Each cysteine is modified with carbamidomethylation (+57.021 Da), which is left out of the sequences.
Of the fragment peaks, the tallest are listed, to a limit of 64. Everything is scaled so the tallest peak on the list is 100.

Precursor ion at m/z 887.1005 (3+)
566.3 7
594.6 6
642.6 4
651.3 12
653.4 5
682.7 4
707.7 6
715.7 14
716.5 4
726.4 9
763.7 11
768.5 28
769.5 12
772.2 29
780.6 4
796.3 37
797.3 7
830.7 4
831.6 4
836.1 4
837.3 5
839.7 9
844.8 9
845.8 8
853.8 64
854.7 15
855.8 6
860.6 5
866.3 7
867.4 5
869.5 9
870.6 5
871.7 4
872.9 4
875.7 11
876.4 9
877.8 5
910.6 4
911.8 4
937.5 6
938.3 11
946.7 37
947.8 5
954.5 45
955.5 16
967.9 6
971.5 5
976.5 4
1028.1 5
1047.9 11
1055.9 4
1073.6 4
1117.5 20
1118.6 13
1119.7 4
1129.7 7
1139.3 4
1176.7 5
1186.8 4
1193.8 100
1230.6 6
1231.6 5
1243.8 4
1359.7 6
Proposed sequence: GIIQHAPNLENIELYWN[+0.9840]SYNNR (confidence 95%)
Molecular formula: C119H175N33O37; Calculated mass: 2658.2827 Da; Error: -1.1 ppm; Matched intensity: 47%; Cleavages seen: 9 of 21; Protein's organism: Mus musculus; Observed mass: 2658.280 Da
Peak identities: 566.3 is y4, 653.4 is y5 +S, 768.5 is y6 +N[+0.9840], 954.5 is y7 +W, 1117.5 is y8 +Y, 1230.6 is y9 +L, 1359.7 is y10 +E, 1073.6 is b10, 594.6 is b11(2+) +N, 651.3 is b12(2+) +I, 715.7 is b13(2+) +E, 772.2 is b14(2+) +L, 853.8 is b15(2+) +Y, 946.7 is b16(2+) +W, 1047.9 is b18(2+) +N[+0.9840]S, 844.8 is b15-H2O(2+), 769.5 is y6 isotope, 955.5 is y7 isotope, 1118.6 is y8 isotope, 1231.6 is y9 isotope

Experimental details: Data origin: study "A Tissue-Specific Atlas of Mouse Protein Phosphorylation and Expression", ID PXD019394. The sample derives from Mus musculus. Conditions of this sample: run type: fraction series; material: brain; extract: whole proteome, in-gel tryptic digest; fraction: 8. enzyme=trypsin. These are CID spectra acquired on LTQ Orbitrap. Expect fragment mass errors of up to 0.5 m/z.